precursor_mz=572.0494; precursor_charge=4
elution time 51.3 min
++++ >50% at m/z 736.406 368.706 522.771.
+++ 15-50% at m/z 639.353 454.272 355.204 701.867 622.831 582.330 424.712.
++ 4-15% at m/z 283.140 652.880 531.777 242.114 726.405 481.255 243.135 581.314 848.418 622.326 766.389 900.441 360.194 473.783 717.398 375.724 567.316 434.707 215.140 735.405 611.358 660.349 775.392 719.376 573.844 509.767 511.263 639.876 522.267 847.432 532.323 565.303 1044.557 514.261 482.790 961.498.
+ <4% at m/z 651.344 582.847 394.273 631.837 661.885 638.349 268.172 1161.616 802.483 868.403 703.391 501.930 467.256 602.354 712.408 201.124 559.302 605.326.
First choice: R[Label:13C(6)]R[Label:13C(6)]S[Phospho]IQDLTVTGTEPGQVSSR[Label:13C(6)]
Match probability: 0.99
Mods: a heavy SILAC label on R1, a heavy SILAC label on R2, phosphorylation on S3 and a heavy SILAC label on R20 | Calculated monoisotopic mass: 2284.1671 Da | Precursor error: +0.6 ppm | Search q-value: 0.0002 | Protein: Mitogen-activated protein kinase kinase kinase 7 (MAP3K7, O43318) | Protein positions: 437-456 | Protein's organism: Homo sapiens | Order not shown by the fragments: R1-D6, T12-E13, S19-R20
What each peak is:
y2 +SR[Label:13C(6)] 268.172
y3 +S 355.204
y4 +V 454.272
y5 +Q 582.330
y6 +G 639.353
y7 +P 736.406
y7 2+ 368.706
b6 848.418
b6 2+ 424.712
b7 +L 961.498
b7 2+ 481.255
b8 2+ +T 531.777
b9 +V 1161.616
b9 2+ 581.314
b10 2+ +T 631.837
b11 2+ +G 660.349
b13 2+ +TE 775.392
y5-NH3 565.303
y6-NH3 622.326
y7-NH3 2+ 360.194
y8-H2O 847.432
b3-H3PO4 394.273
b6-H3PO4 2+ 375.724
b8-H3PO4 2+ 482.790
b8-H2O 2+ 522.771
b9-H3PO4 2+ 532.323
b10-H3PO4 2+ 582.847
b10-H2O 2+ 622.831
b11-H3PO4 2+ 611.358
b11-H2O 2+ 651.344
b12-H3PO4 2+ 661.885
b12-H2O 2+ 701.867
b13-H3PO4 2+ 726.405
b13-H2O 2+ 766.389
int. TV 201.124
int. LT 215.140
int. PGQ 283.140

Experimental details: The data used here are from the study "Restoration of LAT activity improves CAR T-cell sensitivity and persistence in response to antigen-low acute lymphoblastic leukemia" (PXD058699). Organism(s): Homo sapiens. Recorded for this sample: strain: Jurkat (CD22BBz CAR clone) co-incubated with NALM6; material: cells; time: 15 min co-incubation; extract: phosphopeptides (TiO2 and Fe-NTA enrichment); fraction: high pH fraction 6. Protein digestion was performed with trypsin. Data were collected with HCD fragmentation on Q Exactive HF-X.